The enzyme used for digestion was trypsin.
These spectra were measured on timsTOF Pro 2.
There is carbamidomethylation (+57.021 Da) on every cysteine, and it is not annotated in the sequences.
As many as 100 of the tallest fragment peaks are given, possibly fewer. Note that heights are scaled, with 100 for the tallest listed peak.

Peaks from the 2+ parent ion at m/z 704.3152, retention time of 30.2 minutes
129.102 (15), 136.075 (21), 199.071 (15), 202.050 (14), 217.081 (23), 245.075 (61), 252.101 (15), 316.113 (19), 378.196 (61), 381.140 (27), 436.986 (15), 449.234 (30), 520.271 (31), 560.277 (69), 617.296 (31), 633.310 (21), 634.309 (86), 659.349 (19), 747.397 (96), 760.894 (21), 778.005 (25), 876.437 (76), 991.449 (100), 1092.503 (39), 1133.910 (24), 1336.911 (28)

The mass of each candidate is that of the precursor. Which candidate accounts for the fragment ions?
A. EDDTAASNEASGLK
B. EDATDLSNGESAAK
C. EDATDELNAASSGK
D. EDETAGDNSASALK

It is C, EDATDELNAASSGK.

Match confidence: confident, 99%
Ion assignments: 991.449 y10, 747.397 y8, 634.309 y7, 876.437 y9, 245.075 b2, 378.196 y4, 1092.503 y11, 617.296 y7-17, 520.271 y6, 449.234 y5, 217.081 a2, 316.113 b3, 129.102 y1-18